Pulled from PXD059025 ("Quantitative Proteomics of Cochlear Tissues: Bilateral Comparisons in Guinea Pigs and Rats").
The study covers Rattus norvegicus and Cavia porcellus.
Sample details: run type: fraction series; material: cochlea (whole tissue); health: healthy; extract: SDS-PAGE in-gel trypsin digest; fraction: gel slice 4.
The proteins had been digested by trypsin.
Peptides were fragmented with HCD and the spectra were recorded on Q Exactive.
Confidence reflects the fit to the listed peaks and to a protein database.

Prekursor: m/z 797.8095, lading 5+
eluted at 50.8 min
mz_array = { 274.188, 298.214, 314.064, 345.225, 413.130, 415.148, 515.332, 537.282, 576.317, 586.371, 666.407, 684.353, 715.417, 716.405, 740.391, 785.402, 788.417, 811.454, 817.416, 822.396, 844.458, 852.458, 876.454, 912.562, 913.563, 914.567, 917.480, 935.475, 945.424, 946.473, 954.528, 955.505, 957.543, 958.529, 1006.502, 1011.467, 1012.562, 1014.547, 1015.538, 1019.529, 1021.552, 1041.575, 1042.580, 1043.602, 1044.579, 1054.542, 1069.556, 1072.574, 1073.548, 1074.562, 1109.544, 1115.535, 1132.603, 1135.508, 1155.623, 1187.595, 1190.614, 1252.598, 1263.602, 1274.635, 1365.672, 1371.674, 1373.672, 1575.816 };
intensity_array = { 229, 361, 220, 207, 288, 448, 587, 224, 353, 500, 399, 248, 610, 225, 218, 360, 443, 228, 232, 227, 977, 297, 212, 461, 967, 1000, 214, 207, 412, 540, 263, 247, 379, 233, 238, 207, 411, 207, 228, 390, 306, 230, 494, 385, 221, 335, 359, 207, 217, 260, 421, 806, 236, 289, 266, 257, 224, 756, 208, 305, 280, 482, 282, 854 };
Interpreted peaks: 1575.816 y14 | 1115.535 y10 | 1252.598 y11 | 788.417 y14++ | 945.424 y8 | 785.402 y7 | 576.317 internal PLHID | 1054.542 y19++ | 852.458 y15++ | 1365.672 y12 | 684.353 y6 | 537.282 y5 | 1072.574 y29+++
Potential peptides:
1. LSGDWNPLHIDPNFASIAGFEKPILHGLC[Carbamidomethyl]TFGFSAR: 0.45
2. LSGDWNPLHIDPNFASLAGFEKPILHGLC[Carbamidomethyl]TFGFSAR: 0.45
Measured neutral mass: 3984.011 Da